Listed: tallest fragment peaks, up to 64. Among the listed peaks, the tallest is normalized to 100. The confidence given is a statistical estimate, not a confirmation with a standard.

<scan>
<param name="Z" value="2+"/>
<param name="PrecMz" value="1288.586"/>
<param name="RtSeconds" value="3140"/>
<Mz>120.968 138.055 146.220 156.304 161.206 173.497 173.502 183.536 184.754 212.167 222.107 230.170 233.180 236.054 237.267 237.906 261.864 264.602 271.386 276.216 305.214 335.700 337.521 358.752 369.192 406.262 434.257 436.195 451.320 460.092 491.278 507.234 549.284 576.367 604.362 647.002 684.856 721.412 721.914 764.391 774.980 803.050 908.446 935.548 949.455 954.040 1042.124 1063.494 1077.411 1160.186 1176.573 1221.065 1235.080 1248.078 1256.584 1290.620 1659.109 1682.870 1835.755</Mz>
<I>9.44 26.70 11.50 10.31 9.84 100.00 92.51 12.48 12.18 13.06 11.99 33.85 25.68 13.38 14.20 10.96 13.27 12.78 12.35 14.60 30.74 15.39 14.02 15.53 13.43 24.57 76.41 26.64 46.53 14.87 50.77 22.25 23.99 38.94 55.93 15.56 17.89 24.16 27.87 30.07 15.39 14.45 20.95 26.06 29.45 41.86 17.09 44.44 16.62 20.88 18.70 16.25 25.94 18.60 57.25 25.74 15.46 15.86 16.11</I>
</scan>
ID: [TMTpro]-EGIC[Carbamidomethyl]GSC[Carbamidomethyl]AM[Oxidation]NINGGNTLAC[Carbamidomethyl]TR
Est. probability: 99%
Other candidates: none in contention
Molecular formula: C94[13C]7H171N31[15N]2O37S4; Calculated monoisotopic mass: 2575.1572 Da; Share of listed intensity explained: 37%; Bonds covered: 11 of 20; Residues the ladder does not order: G5-S6, C7-M9, G13-L17, C19-R21
Annotation: 434.257: b1; 1256.584: prec-CH4SO 2+; 604.362: b3; 491.278: b2; 1063.494: y10; 576.367: a3; 305.214: whole tag; 764.391: b4; 949.455: y9; 436.195: y3; 1290.620: y12; 406.262: a1; 507.234: y4; 908.446: b6; 1176.573: y11

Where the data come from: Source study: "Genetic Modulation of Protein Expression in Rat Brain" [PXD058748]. The sample originates from Rattus norvegicus. Sample conditions: material: whole brain. The proteins were cleaved with trypsin. Precursors were fragmented using HCD; instrument: Orbitrap Fusion.